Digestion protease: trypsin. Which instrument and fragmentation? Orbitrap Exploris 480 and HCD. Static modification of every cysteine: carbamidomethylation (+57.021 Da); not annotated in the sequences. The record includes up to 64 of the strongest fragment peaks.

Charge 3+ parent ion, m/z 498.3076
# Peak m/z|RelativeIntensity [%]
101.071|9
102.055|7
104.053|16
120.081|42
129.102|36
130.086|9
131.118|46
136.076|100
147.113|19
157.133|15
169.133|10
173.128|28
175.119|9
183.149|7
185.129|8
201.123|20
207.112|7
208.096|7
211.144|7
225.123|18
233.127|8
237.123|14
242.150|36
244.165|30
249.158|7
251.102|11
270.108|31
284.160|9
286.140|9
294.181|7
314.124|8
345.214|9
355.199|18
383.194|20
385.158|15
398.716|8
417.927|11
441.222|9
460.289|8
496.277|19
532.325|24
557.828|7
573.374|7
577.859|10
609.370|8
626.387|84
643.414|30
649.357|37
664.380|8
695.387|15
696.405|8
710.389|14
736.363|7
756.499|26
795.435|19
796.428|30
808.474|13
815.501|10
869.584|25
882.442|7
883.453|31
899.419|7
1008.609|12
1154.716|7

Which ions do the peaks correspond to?
y1 147.113
y2 244.165
y3 345.214
y6 643.414
y7 756.499
y8 869.584
y11 1154.716
y11++ 577.859
y12++ 626.387
y12+++ 417.927
b2 242.150
y1-H2O 129.102
y1-NH3 130.086
b2-NH3 225.123
internal PGD 270.108
internal GDI 286.140
internal PGDI 383.194
internal PGDIL 496.277
immonium Q 101.071

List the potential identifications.
IQPGDILIGKITPK
Posterior probability: 99%